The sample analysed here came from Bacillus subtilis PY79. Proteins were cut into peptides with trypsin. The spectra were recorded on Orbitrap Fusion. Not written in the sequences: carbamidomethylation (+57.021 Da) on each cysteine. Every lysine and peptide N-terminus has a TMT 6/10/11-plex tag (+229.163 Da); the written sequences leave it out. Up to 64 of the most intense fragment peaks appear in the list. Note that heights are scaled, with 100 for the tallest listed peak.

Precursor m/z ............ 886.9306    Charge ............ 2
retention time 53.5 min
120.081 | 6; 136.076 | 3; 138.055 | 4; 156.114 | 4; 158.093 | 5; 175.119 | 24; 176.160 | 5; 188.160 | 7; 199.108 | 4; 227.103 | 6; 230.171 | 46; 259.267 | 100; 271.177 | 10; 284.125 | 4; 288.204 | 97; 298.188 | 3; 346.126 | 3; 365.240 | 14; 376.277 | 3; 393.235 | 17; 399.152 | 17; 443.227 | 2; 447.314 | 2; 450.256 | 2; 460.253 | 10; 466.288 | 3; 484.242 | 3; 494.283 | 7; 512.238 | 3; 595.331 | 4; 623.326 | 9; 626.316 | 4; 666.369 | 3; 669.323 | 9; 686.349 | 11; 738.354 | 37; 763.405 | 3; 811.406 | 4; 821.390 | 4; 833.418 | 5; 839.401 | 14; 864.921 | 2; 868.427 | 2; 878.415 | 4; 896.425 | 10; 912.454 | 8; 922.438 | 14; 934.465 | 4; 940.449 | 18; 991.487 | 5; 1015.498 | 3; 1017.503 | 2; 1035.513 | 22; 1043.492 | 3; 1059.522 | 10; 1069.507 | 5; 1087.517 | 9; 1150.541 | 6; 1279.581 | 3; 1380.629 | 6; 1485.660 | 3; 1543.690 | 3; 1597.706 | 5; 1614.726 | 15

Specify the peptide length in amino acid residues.
Residues: 13.

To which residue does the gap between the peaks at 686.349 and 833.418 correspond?
With a residue mass of 147.068, phenylalanine (F) matches the gap of 147.069.

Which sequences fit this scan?
  YTEDTTFPEGDLR (0.99)

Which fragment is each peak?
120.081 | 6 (F immonium); 136.076 | 3 (Y immonium); 138.055 | 4 (?); 156.114 | 4 (?); 158.093 | 5 (y1-NH3); 175.119 | 24 (y1); 176.160 | 5 (?); 188.160 | 7 (?); 199.108 | 4 (int PE-CO); 227.103 | 6 (int PE); 230.171 | 46 (cleaved tag); 259.267 | 100 (?); 271.177 | 10 (y2-NH3); 284.125 | 4 (int PEG); 288.204 | 97 (y2); 298.188 | 3 (?); 346.126 | 3 (int TED); 365.240 | 14 (a1); 376.277 | 3 (?); 393.235 | 17 (b1); 399.152 | 17 (int PEGD); 443.227 | 2 (y4-NH3); 447.314 | 2 (?); 450.256 | 2 (?); 460.253 | 10 (y4); 466.288 | 3 (a2); 484.242 | 3 (?); 494.283 | 7 (b2); 512.238 | 3 (int PEGDL); 595.331 | 4 (a3); 623.326 | 9 (b3); 626.316 | 4 (?); 666.369 | 3 (?); 669.323 | 9 (y6-NH3); 686.349 | 11 (y6); 738.354 | 37 (b4); 763.405 | 3 (?); 811.406 | 4 (a5); 821.390 | 4 (b5-H2O); 833.418 | 5 (y7); 839.401 | 14 (b5); 864.921 | 2 (?); 868.427 | 2 (?); 878.415 | 4 (precursor-NH3^2); 896.425 | 10 (?); 912.454 | 8 (a6); 922.438 | 14 (b6-H2O); 934.465 | 4 (y8); 940.449 | 18 (b6); 991.487 | 5 (?); 1015.498 | 3 (?); 1017.503 | 2 (y9-H2O); 1035.513 | 22 (y9); 1043.492 | 3 (?); 1059.522 | 10 (a7); 1069.507 | 5 (b7-H2O); 1087.517 | 9 (b7); 1150.541 | 6 (y10); 1279.581 | 3 (y11); 1380.629 | 6 (y12); 1485.660 | 3 (b11); 1543.690 | 3 (?); 1597.706 | 5 (?); 1614.726 | 15 (?)

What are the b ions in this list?
b1, b2, b3, b4, b5, b6, b7 and b11.

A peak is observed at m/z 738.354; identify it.
The signal at m/z 738.354 corresponds to b4, namely the first 4 residues (YTED), charge 1+.

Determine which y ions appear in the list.
y1, y2, y4, y6, y7, y8, y9, y10, y11 and y12.

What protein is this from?
Aldo-keto reductase IolS (iolS, P46336), residues 215 to 227.